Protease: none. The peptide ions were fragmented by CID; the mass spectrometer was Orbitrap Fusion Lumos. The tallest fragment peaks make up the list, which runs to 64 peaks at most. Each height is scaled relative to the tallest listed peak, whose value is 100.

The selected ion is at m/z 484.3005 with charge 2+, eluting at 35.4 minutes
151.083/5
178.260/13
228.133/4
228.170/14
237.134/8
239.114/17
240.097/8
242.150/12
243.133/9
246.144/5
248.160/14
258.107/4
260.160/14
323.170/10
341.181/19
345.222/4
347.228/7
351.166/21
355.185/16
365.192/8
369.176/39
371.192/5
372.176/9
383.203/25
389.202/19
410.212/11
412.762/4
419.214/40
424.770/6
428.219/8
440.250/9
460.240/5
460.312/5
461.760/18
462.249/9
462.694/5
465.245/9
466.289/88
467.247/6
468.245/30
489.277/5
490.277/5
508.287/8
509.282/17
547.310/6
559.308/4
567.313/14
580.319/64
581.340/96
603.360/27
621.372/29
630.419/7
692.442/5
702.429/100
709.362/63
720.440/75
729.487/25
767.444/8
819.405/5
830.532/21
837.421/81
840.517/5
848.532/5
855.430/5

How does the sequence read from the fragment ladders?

Charge 2+ and m/z 484.3005 put the neutral mass of the precursor at 966.586 Da.

From the C-terminus, the y series, with water plus one proton (19.018) as its origin:
y2 248.160: +229.142 = a gap that fits K + T (order open)
y3 347.228: +99.068 = V
y4 460.312: +113.084 = L/I
y6 630.419: +170.107 = a gap that fits A + V, or G + L/I (order open)
y7 729.487: +99.068 = V
y8 830.532: +101.045 = T
From the final y ion to the full peptide (MH+): 137.06 = H

In the b series, reading runs from the N-terminus and begins at a proton (1.007):
b2 239.114: +238.107 = a gap that fits H + T (order open)
b? 508.287: +269.173 = a gap that fits L/I + R (order open)
b? 621.372: +113.085 = L/I
b? 720.440: +99.068 = V
b? 848.532: +128.092 = K
From the final b ion to the full peptide (MH+, water subtracted): 101.05 = T

So far the sequence reads HTV{170.107}LVKT, with masses in place of the unread parts. Each L may be isoleucine.

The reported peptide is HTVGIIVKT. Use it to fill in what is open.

Gap 170.107 -> GI (170.106)
Its calculated mass is 966.586 Da, and the precursor gives 966.586.

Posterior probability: 99%
Fragment matches: y2 at 248.160, y3 at 347.228, y4 at 460.312, y6 at 630.419, y7 at 729.487, y8 at 830.532, b2 at 239.114, b5 at 508.287, b6 at 621.372, b7 at 720.440, b8 at 848.532, b8++ at 424.770, b5-H2O at 490.277, b6-H2O at 603.360, b7-H2O at 702.429, a7 at 692.442